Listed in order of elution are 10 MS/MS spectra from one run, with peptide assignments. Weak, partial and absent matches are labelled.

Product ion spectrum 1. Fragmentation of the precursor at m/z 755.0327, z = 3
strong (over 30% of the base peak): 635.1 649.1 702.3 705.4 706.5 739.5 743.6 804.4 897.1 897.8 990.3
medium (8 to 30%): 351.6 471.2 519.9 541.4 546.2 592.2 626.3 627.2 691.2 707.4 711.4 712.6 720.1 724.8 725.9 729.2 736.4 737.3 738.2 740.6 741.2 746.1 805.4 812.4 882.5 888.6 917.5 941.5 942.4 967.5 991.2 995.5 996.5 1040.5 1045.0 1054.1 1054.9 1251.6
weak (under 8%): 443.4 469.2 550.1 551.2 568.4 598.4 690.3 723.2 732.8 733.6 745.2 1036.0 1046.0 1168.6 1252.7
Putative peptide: GARGEP[Oxidation]GPSGLP[Oxidation]GPP[Oxidation]GERGGP[Oxidation]GSR [0.55]; GARGEPGP[Oxidation]SGLP[Oxidation]GPP[Oxidation]GERGGP[Oxidation]GSR [0.10]; GARGEP[Oxidation]GPSGLP[Oxidation]GP[Oxidation]PGERGGP[Oxidation]GSR [0.05]
Too few site-determining ions to place the modification firmly.
Peak identities for the first candidate:
- 546.2: y6
- 702.3: y7
- 351.6: y7²⁺
- 635.1: y13²⁺
- 720.1: y15²⁺
- 897.1: y19²⁺
- 598.4: y19³⁺
- 990.3: y21²⁺
- 712.6: y22³⁺
- 736.4: y23³⁺
- 471.2: b5
- 882.5: b10
- 995.5: b11
- 649.1: b21³⁺
- 1045.0: b23²⁺
- 1036.0: b23-H2O²⁺
- 967.5: a11
- 996.5: b11 13C

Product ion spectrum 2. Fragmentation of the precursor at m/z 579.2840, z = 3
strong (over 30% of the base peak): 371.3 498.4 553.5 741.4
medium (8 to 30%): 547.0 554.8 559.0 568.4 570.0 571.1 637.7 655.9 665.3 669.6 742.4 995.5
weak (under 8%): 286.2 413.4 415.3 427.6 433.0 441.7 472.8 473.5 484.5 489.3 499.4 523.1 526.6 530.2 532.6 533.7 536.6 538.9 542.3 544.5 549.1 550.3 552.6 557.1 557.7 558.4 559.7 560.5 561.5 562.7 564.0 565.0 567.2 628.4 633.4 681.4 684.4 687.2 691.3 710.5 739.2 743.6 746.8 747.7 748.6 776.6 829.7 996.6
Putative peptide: GARGEP[Oxidation]GPSGLP[Oxidation]GPP[Oxidation]GER [0.30]; GARGEPGP[Oxidation]SGLP[Oxidation]GPP[Oxidation]GER [0.05]
Too few site-determining ions to place the modification firmly.
Peak identities for the first candidate:
- 571.1: y5
- 628.4: y6
- 741.4: y7
- 371.3: y7²⁺
- 633.4: y13²⁺
- 995.5: b11
- 498.4: b11²⁺
- 554.8: b12²⁺
- 742.4: y7 13C
- 996.6: b11 13C

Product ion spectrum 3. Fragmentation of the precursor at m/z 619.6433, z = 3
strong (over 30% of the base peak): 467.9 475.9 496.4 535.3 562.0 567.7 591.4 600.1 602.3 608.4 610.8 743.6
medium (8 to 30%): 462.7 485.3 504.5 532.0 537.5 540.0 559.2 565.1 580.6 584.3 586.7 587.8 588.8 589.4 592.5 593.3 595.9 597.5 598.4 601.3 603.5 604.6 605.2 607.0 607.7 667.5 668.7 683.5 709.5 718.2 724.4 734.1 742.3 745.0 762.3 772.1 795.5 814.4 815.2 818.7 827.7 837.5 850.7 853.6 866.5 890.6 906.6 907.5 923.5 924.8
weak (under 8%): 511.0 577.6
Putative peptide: VGP[Oxidation]P[Oxidation]GPSGNAGPP[Oxidation]GPP[Oxidation]GPVGK [0.20]; VGPP[Oxidation]GP[Oxidation]SGNAGPP[Oxidation]GPP[Oxidation]GPVGK [0.10]
Too few site-determining ions to place the modification firmly.
Peak identities for the first candidate:
- 667.5: y7
- 724.4: y8
- 837.5: y9
- 467.9: y10²⁺
- 496.4: y11²⁺
- 532.0: y12²⁺
- 709.5: y16²⁺
- 866.5: b10
- 923.5: b11
- 511.0: b12²⁺
- 567.7: b13²⁺
- 595.9: b14²⁺

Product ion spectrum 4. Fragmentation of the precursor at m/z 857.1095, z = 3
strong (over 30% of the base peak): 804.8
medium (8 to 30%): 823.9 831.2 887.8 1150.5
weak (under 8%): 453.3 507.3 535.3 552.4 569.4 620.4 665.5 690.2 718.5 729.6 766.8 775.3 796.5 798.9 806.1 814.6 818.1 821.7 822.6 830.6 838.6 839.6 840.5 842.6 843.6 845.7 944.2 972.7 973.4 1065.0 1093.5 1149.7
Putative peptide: TGP[Oxidation]P[Oxidation]GPSGIAGPP[Oxidation]GPP[Oxidation]GAAGKEGIRGPR [0.25]
Peak identities:
- 775.3: y16²⁺
- 887.8: y19²⁺
- 804.8: y26³⁺
- 1150.5: y12-H2O
- 823.9: y17²⁺ or y27³⁺

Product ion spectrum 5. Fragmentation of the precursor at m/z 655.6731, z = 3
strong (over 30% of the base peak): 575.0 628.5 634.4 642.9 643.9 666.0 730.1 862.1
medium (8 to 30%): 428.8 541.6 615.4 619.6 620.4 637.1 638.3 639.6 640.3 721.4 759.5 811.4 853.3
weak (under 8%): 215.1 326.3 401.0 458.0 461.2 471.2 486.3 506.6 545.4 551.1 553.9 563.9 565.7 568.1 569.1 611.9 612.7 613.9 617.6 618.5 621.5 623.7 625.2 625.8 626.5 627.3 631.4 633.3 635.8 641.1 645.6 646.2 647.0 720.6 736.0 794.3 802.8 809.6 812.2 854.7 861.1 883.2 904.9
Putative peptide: ELTYQTEEDRK[Carbamidomethyl]NILR [0.60]
Peak identities:
- 428.8: y6²⁺
- 486.3: y7²⁺
- 615.4: y9²⁺
- 666.0: y10²⁺
- 730.1: y11²⁺
- 811.4: y12²⁺
- 541.6: y12³⁺
- 862.1: y13²⁺
- 575.0: y13³⁺
- 633.3: b10²⁺
- 215.1: a2
- 853.3: y13-H2O²⁺ or y13-NH3²⁺

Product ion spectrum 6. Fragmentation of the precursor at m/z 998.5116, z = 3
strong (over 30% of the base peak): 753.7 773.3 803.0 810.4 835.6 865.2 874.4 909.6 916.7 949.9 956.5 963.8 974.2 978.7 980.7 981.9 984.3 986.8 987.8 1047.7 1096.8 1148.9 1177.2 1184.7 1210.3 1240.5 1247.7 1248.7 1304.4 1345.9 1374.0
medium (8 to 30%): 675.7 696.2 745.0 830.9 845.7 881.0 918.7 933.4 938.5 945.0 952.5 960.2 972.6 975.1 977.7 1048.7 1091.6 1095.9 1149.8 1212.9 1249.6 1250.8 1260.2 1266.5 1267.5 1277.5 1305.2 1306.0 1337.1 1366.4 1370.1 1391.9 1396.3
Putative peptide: KALQEAHQQALDD[Carbamidomethyl]LQAEEDKVNTLTK [0.15]; KALQEAHQQALDDLQAE[Carbamidomethyl]EDKVNTLTK [0.15]; [Carbamidomethyl]-KALQEAHQQALDDLQAEEDKVNTLTK [0.15]; K[Carbamidomethyl]ALQEAHQQALDDLQAEEDKVNTLTK [0.10]
Too few site-determining ions to place the modification firmly.
Peak identities for the first candidate:
- 918.7: y8
- 1047.7: y9
- 1247.7: y11
- 830.9: y14²⁺
- 945.0: y16²⁺
- 980.7: y17²⁺
- 1177.2: y20²⁺
- 1212.9: y21²⁺
- 1277.5: y22²⁺
- 753.7: b13²⁺
- 909.6: b16²⁺
- 974.2: b17²⁺
- 1095.9: b19²⁺
- 1266.5: b22²⁺
- 1374.0: b24²⁺
- 1048.7: y9 13C
- 1248.7: y11 13C

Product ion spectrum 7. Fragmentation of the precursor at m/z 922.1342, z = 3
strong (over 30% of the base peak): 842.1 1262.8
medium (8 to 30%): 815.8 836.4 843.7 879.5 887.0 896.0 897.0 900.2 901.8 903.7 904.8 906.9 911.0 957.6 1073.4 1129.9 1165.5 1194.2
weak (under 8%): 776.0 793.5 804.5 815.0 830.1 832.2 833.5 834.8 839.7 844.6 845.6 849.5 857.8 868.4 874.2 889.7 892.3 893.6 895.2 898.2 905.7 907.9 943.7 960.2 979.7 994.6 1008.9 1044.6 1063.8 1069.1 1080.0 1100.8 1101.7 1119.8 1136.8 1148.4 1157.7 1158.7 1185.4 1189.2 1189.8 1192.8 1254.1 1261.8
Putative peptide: unidentified

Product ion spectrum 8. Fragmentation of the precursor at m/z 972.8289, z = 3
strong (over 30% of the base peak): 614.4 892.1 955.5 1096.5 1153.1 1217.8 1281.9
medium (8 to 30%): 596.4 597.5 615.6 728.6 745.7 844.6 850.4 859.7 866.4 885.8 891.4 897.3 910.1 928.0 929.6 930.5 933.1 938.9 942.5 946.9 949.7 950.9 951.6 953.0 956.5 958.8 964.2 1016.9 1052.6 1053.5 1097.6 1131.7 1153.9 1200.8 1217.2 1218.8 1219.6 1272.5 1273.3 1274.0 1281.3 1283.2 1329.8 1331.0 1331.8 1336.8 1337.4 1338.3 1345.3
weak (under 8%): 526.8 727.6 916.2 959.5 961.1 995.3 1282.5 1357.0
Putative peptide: unidentified

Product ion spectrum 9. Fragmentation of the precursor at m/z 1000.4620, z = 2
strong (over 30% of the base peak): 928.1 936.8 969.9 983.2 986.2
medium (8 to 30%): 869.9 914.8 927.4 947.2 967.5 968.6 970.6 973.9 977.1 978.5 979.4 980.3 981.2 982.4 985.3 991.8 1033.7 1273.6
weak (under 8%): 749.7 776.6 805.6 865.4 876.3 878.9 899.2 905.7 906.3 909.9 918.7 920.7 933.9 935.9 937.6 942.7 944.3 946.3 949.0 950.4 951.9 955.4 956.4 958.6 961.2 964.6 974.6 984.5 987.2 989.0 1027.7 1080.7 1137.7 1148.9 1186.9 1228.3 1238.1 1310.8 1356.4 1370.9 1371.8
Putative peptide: no confident match

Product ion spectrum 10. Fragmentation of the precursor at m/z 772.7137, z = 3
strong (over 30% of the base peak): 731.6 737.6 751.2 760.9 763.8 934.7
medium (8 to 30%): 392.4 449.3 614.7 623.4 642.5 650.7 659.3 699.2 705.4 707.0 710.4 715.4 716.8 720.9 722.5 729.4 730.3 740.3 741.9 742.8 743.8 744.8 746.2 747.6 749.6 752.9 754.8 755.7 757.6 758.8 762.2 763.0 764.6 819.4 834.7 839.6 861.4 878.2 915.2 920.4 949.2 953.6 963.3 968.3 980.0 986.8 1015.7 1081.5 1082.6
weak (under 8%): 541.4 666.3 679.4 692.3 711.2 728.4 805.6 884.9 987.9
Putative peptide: ENKN[Ammonia-loss]LQEEISDLTEQLGSTGK [0.25]; EN[Ammonia-loss]KNLQEEISDLTEQLGSTGK [0.25]; ENKNLQ[Ammonia-loss]EEISDLTEQLGSTGK [0.20]
Too few site-determining ions to place the modification firmly.
Peak identities for the first candidate:
- 392.4: y4
- 449.3: y5
- 819.4: y8
- 920.4: y9
- 710.4: b6
- 839.6: b7
- 968.3: b8
- 1081.5: b9
- 541.4: b9²⁺
- 642.5: b11²⁺
- 749.6: b13²⁺
- 878.2: b15²⁺
- 934.7: b16²⁺
- 963.3: b17²⁺
- 692.3: b6-H2O
- 1082.6: b9 13C

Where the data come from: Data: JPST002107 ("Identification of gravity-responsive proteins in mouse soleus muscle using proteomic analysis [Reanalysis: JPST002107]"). The sample derives from Mus musculus. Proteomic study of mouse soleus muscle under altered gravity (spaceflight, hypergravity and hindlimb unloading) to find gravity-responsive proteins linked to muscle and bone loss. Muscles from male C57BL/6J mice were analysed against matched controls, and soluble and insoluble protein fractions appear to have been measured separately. Soleus muscle proteins, apparently split into soluble and insoluble fractions, tryptic digestion, LC-MS/MS data-dependent acquisition on LTQ Orbitrap Elite; Mascot search against UniProt, 1% FDR; label-free quantification in Progenesis. Experimental condition: strain: C57BL/6J; material: soleus muscle; treatment: hindlimb unloading. Proteolytic enzyme: trypsin. Source instrument: LTQ Orbitrap Elite. Fragment tolerance: 0.5 m/z.